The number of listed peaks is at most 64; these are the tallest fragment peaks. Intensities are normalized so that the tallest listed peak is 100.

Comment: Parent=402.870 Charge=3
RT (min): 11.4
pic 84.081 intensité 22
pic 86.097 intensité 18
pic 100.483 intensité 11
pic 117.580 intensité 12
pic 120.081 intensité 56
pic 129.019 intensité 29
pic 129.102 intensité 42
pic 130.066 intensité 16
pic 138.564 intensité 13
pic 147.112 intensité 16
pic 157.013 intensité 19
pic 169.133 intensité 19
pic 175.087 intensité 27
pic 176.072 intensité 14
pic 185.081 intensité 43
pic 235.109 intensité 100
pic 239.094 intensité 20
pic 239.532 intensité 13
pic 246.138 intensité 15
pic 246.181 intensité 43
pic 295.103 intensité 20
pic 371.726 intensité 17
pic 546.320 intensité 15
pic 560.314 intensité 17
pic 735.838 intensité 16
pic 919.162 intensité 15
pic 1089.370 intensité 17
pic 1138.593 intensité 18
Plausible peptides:
1. DFDSPVGKDVK (probable)
Matched intensity: 45%
Bond coverage: 4 of 10
Residues whose order the peaks leave open: D1-S4, P5-V6, G7-D9
Peak annotations: y1 = 147.112, y2 = 246.181, y5 = 546.320, y7^2+ = 371.726, y1-18 = 129.102, a2 = 235.109, imm(K-17) = 84.081, imm(F) = 120.081

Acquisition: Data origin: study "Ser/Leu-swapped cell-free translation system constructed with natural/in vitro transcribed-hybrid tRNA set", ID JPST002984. Cleaved with trypsin. Instrument: Q Exactive, HCD.